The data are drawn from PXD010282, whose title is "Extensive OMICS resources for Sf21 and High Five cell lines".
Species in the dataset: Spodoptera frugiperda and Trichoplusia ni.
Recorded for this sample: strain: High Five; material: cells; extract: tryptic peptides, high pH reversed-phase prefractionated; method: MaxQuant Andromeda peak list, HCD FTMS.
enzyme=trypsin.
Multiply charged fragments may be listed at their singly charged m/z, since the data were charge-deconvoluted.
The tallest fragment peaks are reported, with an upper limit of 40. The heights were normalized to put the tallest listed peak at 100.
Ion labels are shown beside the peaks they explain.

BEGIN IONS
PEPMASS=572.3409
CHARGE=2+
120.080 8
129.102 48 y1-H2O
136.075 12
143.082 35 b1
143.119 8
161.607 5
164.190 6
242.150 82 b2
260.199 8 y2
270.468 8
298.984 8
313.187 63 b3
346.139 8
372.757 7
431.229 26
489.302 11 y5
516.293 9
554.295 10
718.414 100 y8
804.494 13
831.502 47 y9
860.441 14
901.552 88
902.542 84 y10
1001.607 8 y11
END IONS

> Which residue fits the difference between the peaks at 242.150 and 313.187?
Taking the difference yields 71.037, in agreement with alanine (A), residue mass 71.037.

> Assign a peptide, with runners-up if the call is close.
1. (carb)-VVALGTATGALK - high, 90%

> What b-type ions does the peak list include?
b1, b2 and b3.

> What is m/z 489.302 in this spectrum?
The signal at m/z 489.302 corresponds to y5, namely the last 5 residues (TGALK), charge 1+.